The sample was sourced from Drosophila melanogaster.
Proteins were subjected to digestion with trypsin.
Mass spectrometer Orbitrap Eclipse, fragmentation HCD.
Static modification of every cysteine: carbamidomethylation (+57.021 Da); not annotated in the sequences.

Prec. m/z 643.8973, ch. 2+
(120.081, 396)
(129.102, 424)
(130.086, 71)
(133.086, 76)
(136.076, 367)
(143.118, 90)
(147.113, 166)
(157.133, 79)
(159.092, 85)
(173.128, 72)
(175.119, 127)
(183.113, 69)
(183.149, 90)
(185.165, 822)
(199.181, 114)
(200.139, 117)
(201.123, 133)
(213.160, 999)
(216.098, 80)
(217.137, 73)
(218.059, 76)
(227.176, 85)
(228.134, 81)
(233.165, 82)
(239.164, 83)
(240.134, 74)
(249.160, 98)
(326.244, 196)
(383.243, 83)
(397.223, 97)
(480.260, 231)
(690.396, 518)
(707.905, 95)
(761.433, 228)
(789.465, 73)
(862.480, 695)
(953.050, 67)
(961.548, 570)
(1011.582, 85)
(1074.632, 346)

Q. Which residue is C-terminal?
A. Lysine (K)

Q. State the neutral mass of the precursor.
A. Mass (neutral) 1285.780 Da, computed as (m/z − 1.00728) × 2.

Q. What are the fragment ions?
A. 147.11 (y1 +K); 480.26 (y3 +WF); 690.40 (y5 +PL); 761.43 (y6 +A); 862.48 (y7 +T); 961.55 (y8 +V); 1074.63 (y9 +I); 213.16 (b2 +VL); 326.24 (b3 +I); 129.10 (y1-18); 130.09 (y1-17); 185.17 (a2); 173.13 (int(VT-28)); 183.11 (int(VT-18)); 199.18 (int(LI-28)); 201.12 (int(VT)); 227.18 (int(LI)); 397.22 (int(PLW)); 120.08 (imm. F); 159.09 (imm. W)

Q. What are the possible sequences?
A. VLIVTAPLWFK, 0.99

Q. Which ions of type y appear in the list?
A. y1, y3, y5, y6, y7, y8 and y9.

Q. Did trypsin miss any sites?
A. No missed sites.

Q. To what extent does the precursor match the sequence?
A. Compared with the calculated m/z (643.8972), the error amounts to +0.2 ppm.

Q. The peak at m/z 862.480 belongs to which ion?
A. Ion y7 is the peak at m/z 862.480: the last 7 residues (TAPLWFK), charge 1+.